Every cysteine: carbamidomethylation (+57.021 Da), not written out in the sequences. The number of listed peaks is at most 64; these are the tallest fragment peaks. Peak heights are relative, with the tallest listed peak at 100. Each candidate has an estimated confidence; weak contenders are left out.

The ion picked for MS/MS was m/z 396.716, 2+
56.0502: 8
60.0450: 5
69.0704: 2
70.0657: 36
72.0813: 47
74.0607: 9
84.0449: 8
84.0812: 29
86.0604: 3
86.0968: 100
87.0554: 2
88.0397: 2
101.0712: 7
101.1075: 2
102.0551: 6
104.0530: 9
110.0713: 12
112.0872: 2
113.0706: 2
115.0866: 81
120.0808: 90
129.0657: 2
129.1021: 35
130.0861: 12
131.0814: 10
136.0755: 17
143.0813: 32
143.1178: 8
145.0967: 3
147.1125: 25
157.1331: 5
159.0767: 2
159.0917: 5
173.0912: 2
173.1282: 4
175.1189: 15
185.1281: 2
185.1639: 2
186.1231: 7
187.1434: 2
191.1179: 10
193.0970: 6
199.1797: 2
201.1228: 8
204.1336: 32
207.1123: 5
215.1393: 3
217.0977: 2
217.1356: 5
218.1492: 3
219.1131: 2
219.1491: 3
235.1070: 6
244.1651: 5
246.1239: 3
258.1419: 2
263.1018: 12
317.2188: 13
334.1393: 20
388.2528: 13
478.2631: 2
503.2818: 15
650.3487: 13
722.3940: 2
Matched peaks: 86.0968 (Imm-L/I), 120.0808 (Imm-F), 115.0866 (a2+), 129.1021 (y1-H2O+), 143.0813 (b2+), 204.1336 (y2+), 84.0812 (Imm-K-NH3), 147.1125 (y1+), 334.1393 (internal AFD), 503.2818 (y5+), 650.3487 (y6+), 317.2188 (y3+), 388.2528 (y4+), 263.1018 (internal FD), 130.0861 (y1-NH3+), 191.1179 (internal AF-CO), 186.1231 (y2-H2O+), 235.1070 (internal FD-CO), 157.1331 (internal AL-CO), 88.0397 (Imm-D), 185.1281 (internal AL), 219.1131 (internal AF), 101.1075 (Imm-K)
Candidates, best first:
1. AAFDALGK (near certain)
Molecular formula: C36H57N9O11
Share of listed intensity explained: 67%
Cleavages seen: 6 of 7
Precursor neutral mass: 791.417 Da

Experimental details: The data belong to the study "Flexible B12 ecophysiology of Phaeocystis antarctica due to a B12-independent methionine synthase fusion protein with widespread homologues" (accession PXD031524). Taxonomy: Phaeocystis antarctica. enzyme=trypsin. What were the spectra measured on? Q Exactive.